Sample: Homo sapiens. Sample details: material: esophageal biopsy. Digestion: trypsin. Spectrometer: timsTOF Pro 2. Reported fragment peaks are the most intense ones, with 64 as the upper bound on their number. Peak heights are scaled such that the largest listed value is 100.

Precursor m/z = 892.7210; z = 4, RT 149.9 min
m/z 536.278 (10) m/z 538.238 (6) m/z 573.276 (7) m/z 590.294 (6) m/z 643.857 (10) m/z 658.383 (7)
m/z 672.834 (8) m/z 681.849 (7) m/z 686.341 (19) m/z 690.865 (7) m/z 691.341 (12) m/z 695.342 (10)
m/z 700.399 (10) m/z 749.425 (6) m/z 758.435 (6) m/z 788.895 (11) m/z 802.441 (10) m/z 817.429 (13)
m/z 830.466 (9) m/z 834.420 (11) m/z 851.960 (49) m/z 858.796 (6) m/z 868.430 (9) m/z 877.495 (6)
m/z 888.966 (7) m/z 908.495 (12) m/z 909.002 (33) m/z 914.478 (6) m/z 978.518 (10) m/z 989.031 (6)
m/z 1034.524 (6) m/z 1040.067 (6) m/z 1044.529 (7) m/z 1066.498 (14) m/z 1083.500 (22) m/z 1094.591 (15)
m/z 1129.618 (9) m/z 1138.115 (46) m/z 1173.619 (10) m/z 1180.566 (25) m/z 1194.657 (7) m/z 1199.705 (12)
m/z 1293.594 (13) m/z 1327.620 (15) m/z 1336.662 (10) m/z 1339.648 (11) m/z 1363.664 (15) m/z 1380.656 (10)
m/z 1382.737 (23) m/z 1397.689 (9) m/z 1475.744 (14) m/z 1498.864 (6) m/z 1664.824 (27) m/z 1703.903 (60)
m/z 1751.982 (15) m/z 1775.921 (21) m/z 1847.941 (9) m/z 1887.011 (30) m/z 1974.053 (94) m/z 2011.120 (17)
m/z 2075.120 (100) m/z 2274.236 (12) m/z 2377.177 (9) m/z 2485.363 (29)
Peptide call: SKENNIFYSPISITSALGM(+15.99)VLLGAKDNTAQQIK (highly likely, 90%)
Elemental formula: C157H259N41O51S; Monoisotopic mass: 3566.8654 Da; Mass error: -3.0 ppm; Cleavages seen: 15 of 32; Protein: Serpin B3 (SERPINB3, P29508); Protein positions: 22-54; Protein's organism: Homo sapiens; Observed mass: 3566.855 Da
Fragment ions: 802.441: y(7); 1173.619: y(11); 643.857: y(12)^2+; 700.399: y(13)^2+; 1498.864: y(14); 851.960: y(16)^2+; 908.495: y(17)^2+; 1887.011: y(18); 1974.053: y(19); 2075.120: y(20); 1094.591: y(21)^2+; 1138.115: y(22)^2+; 1194.657: y(23)^2+; 2485.363: y(24); 686.341: b(6); 1083.500: b(9); 1180.566: b(10); 1380.656: b(12); 1382.737: y(13)-NH3; 978.518: y(19)-H2O^2+; 2011.120: y(20)-CH4SO; 1129.618: y(22)-NH3^2+; 1066.498: b(9)-NH3; 1363.664: b(12)-NH3; 681.849: b(12)-H2O^2+; 1475.744: b(13)-H2O; 788.895: b(14)-H2O^2+; 1664.824: b(15)-NH3; 868.430: b(16)-NH3^2+; 1847.941: b(17)-H2O